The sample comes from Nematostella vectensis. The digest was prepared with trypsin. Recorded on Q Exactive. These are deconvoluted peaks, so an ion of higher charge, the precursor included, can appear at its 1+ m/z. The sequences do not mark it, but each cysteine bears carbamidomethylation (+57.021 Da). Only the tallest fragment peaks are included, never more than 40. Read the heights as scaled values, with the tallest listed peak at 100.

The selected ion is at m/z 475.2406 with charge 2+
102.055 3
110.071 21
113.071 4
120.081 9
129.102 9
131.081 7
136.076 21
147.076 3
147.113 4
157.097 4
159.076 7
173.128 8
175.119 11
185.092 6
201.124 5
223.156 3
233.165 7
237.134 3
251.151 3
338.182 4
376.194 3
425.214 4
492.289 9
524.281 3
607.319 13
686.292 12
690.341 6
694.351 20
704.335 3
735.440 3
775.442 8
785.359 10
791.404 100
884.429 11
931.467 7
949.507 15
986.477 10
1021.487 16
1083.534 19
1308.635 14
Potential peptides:
* GTPSDAVFR | very high
Mods: none | Error: +0.2 ppm | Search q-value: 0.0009 | Protein's organism: Nematostella vectensis
Interpreted peaks:
102.055 3 none
110.071 21 none
113.071 4 none
120.081 9 Imm-F
129.102 9 none
131.081 7 a2
136.076 21 none
147.076 3 none
147.113 4 none
157.097 4 int. PS-CO
159.076 7 b2
173.128 8 none
175.119 11 y1
185.092 6 int. PS
201.124 5 none
223.156 3 none
233.165 7 none
237.134 3 none
251.151 3 none
338.182 4 none
376.194 3 none
425.214 4 none
492.289 9 y4
524.281 3 none
607.319 13 y5
686.292 12 none
690.341 6 none
694.351 20 y6
704.335 3 none
735.440 3 none
775.442 8 none
785.359 10 none
791.404 100 y7
884.429 11 none
931.467 7 none
949.507 15 none
986.477 10 none
1021.487 16 none
1083.534 19 none
1308.635 14 none